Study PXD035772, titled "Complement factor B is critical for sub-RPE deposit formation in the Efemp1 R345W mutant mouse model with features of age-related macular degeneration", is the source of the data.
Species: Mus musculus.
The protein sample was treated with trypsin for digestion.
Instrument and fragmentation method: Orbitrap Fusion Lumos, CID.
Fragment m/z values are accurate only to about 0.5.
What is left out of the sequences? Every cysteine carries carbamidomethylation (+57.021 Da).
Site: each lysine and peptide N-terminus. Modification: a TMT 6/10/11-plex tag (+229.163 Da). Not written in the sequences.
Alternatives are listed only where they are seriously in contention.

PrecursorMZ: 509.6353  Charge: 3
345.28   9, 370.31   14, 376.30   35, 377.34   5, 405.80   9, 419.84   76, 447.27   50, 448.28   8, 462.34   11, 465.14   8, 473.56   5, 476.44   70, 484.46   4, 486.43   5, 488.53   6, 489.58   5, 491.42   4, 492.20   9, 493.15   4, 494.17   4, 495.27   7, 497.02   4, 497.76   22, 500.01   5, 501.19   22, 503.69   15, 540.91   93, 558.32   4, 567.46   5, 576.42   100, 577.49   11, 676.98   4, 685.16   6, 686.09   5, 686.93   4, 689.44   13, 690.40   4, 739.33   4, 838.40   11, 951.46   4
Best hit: HTVGDVLEAK (very high, 99%)
PTMs: only the fixed ones | Chemical formula: C62[13C]8H117N15[15N]2O20 | Monoisotopic mass: 1525.8870 Da | Mass error: -1.9 ppm | Explained intensity: 76% | Bond coverage: 5 of 9 | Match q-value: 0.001 | From protein: Inosine-5'-monophosphate dehydrogenase 1 (Impdh1, P50096) | Protein's organism: Mus musculus | Observed mass: 1525.884 Da | Residues whose order the peaks leave open: H1-D5
Assigned peaks:
- y1, 376.30
- y2, 447.27
- y4, 689.44
- y4²⁺, 345.28
- b5, 739.33
- b5²⁺, 370.31
- b6, 838.40
- b6²⁺, 419.84
- b7, 951.46
- b7²⁺, 476.44
- b8²⁺, 540.91
- y3-H2O, 558.32
- y3 or b9²⁺, 576.42
- precursor-H2O³⁺, 503.69
- y1+i, 377.34
- y2+i, 448.28
- y4+i, 690.40